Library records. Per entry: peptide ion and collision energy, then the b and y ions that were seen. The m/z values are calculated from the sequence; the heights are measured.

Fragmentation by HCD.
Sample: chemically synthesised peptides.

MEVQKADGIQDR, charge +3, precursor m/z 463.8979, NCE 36
175.119 48 y1
261.090 28 b2
290.146 9 y2
360.159 1 b3
418.204 30 y3
451.738 17 y8++
515.767 4 y9++
531.289 7 y4
565.302 4 y10++
588.310 91 y5
629.823 2 y11++
703.337 55 y6
774.374 100 y7
902.469 52 y8
1030.528 8 y9

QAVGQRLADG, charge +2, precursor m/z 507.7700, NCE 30
191.066 24 y2
200.103 23 b2
262.103 3 y3
299.171 14 b3
330.177 1 y6++
356.193 2 b4
358.688 3 y7++
375.187 1 y4
408.222 9 y8++
470.254 2 b9++
531.289 19 y5
659.347 11 y6
716.369 100 y7
753.437 2 b7
815.437 68 y8
824.474 3 b8
886.474 13 y9

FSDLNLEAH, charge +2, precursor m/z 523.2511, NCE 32
156.077 100 y1
227.114 85 y2
235.108 41 b2
350.135 56 b3
356.156 47 y3
463.219 2 b4
469.241 44 y4
583.283 62 y5
696.367 46 y6
811.394 83 y7
898.427 79 y8

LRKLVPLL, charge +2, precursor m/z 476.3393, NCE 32
132.102 10 y1
245.186 12 y2
270.192 3 b2
305.724 3 b5++
342.239 30 y3
354.250 30 b6++
398.287 3 b3
410.792 42 b7++
419.797 5 y7++
441.307 2 y4
511.371 17 b4
610.440 100 b5
820.577 12 b7
838.587 3 y7